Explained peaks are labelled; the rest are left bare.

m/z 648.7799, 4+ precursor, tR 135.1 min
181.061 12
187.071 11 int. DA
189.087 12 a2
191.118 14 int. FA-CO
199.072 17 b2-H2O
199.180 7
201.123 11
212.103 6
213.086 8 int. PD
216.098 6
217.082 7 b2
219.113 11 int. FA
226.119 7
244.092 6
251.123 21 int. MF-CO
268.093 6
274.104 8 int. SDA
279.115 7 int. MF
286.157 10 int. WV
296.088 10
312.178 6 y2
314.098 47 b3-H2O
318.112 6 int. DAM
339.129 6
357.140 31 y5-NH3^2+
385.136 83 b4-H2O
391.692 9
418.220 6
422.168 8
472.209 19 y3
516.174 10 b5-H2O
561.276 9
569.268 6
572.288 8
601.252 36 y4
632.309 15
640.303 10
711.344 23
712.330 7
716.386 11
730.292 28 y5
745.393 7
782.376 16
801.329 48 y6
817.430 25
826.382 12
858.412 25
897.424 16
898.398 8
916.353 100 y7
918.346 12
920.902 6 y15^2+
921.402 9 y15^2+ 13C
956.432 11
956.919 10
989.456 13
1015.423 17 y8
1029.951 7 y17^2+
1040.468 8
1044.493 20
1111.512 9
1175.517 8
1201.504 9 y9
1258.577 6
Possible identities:
  ESDAMFAAERAPDWVDAEEC[Carbamidomethyl]HR (0.99)
Modifications: carbamidomethylation on C20; Elemental formula: C108H158N32O39S2; Monoisotopic mass: 2591.0805 Da; Explained intensity: 60%; Backbone bonds with an ion: 11 of 21; Source protein: Hepatocyte growth factor-regulated tyrosine kinase substrate (HGS, O14964); Protein positions: 147-168; Taxon: Homo sapiens; Measured neutral mass: 2591.090 Da

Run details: The sample was taken from Homo sapiens. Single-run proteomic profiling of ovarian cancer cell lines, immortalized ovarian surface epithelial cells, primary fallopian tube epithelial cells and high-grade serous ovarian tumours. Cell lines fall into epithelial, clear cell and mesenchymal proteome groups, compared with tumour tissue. Proteolysis: trypsin. Fragmented using HCD.